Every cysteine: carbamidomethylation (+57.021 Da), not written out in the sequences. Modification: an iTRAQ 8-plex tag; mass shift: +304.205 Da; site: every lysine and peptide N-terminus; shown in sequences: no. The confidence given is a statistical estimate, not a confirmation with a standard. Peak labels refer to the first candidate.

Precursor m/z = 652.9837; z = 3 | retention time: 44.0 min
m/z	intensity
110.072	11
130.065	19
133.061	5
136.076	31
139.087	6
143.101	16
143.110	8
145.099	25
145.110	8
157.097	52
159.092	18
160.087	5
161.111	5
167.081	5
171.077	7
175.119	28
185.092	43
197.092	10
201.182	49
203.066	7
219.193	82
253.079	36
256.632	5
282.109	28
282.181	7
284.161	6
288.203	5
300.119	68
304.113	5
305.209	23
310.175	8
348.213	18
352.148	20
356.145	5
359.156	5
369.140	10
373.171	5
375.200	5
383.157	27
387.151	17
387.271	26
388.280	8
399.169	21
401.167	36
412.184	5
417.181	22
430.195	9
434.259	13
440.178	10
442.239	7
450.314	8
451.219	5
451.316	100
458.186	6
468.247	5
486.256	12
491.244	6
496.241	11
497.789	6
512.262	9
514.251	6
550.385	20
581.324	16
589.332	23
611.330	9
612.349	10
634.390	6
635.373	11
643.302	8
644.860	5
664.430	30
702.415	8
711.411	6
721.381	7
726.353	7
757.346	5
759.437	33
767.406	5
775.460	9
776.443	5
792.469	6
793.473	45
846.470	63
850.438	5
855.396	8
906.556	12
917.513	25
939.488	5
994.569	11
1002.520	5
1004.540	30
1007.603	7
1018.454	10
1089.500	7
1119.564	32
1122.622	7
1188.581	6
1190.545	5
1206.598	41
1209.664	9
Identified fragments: 175.119 (y1 +R) | 375.200 (y3 +AE) | 512.262 (y4 +H) | 256.632 (y4++) | 611.330 (y5 +V) | 726.353 (y6 +D) | 855.396 (y7 +E) | 1018.454 (y8 +Y) | 1089.500 (y9 +A) | 1190.545 (y10 +T) | 434.259 (b1 +E) | 581.324 (b2 +F) | 767.406 (b3 +W) | 939.488 (b5 +TA) | 850.438 (b4-H2O) | 110.072 (imm. H) | 136.076 (imm. Y) | 159.092 (imm. W)
Candidates:
1. EFWTAYEDVHAER	probable, 90%
Modified residues: only the fixed ones; Formula: C82[13C]7H125N22[15N]O27; Calculated mass: 1955.9320 Da; Mass error: -1.4 ppm; Share of listed intensity explained: 12%; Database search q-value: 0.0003

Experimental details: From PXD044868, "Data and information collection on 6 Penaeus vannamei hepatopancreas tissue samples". Sample species: Penaeus vannamei. The sample: material: hepatopancreas; treatment: white spot syndrome virus infection; time: 12 h post infection. Protease used: trypsin. The spectra were recorded on Q Exactive HF.